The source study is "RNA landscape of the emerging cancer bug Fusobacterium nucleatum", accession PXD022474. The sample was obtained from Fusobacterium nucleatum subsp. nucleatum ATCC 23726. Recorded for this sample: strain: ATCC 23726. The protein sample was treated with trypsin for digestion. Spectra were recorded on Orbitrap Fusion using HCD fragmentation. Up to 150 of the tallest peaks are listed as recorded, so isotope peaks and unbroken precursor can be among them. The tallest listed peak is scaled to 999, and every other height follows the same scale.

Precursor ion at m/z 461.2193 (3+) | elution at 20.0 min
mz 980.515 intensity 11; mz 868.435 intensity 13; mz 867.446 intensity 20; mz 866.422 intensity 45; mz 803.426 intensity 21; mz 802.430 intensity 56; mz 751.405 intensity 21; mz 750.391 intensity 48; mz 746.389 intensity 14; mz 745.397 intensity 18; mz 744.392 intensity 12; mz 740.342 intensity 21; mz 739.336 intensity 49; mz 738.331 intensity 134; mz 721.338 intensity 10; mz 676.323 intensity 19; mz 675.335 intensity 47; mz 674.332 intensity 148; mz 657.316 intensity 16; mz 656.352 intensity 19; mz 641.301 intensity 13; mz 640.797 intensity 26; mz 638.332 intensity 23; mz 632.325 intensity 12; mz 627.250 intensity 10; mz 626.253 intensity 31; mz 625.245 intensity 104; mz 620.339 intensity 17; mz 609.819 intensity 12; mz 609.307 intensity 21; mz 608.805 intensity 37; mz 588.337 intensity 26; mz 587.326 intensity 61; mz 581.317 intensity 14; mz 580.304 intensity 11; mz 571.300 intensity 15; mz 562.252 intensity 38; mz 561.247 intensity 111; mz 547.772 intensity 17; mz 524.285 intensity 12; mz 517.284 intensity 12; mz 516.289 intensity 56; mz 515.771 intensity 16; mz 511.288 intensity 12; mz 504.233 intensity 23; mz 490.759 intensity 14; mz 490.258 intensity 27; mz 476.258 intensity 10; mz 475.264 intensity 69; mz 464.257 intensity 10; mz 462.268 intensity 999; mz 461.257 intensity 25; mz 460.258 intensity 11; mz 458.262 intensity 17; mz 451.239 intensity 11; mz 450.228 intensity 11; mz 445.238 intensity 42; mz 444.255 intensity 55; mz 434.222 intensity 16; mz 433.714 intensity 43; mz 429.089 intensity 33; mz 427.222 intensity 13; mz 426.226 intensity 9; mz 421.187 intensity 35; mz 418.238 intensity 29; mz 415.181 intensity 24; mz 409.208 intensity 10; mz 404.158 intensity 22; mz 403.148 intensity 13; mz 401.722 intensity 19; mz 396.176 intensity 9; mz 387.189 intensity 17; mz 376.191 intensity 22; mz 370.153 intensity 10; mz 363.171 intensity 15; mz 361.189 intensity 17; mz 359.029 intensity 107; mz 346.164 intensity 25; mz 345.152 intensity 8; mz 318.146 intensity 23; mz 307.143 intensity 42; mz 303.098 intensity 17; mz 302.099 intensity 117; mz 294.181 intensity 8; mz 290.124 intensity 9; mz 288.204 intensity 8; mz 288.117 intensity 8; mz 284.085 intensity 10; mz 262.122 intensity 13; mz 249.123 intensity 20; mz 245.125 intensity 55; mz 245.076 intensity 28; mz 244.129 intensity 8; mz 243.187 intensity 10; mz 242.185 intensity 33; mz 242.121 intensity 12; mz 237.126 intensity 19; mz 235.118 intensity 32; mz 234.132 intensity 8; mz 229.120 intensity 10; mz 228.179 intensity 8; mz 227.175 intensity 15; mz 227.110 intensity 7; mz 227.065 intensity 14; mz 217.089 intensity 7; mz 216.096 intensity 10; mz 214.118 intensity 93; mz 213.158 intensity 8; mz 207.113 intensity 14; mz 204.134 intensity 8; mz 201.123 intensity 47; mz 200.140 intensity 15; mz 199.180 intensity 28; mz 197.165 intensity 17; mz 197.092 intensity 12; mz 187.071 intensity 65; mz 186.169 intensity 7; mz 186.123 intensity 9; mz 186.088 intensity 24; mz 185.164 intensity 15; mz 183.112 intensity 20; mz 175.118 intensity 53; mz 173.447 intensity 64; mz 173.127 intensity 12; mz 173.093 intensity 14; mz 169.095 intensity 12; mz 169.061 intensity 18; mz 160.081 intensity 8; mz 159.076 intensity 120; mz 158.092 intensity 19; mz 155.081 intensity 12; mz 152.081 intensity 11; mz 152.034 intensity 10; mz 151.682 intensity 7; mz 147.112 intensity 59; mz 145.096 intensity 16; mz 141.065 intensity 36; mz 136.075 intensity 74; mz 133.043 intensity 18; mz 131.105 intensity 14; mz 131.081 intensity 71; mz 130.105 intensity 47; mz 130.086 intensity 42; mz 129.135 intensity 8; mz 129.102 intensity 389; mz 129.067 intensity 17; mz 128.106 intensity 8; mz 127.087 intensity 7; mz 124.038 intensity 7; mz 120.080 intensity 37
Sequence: TGEDLKLGM(ox)NC(cam)K
Confidence: 0.99
Modified residues: oxidation on M9 and carbamidomethylation on C11
Calculated mass: 1380.6377 Da
Error: -1.2 ppm
Matched intensity: 39%
Bonds covered: 10 of 11
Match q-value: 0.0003
Measured neutral mass: 1380.636 Da
Order not shown by the fragments: G8-M9
Peak identities: 129.102 = y1-H2O, 674.332 = y6-CH4SO, 738.331 = y6, 159.076 = b2, 302.099 = int. GED, 561.247 = y5-CH4SO, 625.245 = y5, 131.081 = a2, 147.112 = y1, 802.430 = y7-CH4SO, 739.336 = y6 isotope, 675.335 = y6-CH4SO isotope, 130.105 = y1-H2O isotope, 866.422 = y7, 433.714 = y7^2+, 130.086 = y1-NH3, 307.143 = y2, 562.252 = y5-CH4SO isotope, 608.805 = y11-CH4SO^2+, 141.065 = b2-H2O, 421.187 = y3, 626.253 = y5 isotope, 490.258 = y8^2+, 640.797 = y11^2+, 415.181 = int. GEDL, 318.146 = int. LGM(ox), 404.158 = y3-NH3, 740.342 = y6 2nd isotope, 609.307 = y11-CH4SO^2+ isotope, 133.043 = imm. C(cam), 547.772 = y9^2+, 458.262 = y8-CH4SO^2+, 515.771 = y9-CH4SO^2+, 490.759 = y8^2+ isotope, 403.148 = b4, 641.301 = y11^2+ isotope, 284.085 = int. GED-H2O, 288.117 = b3, 160.081 = b2 isotope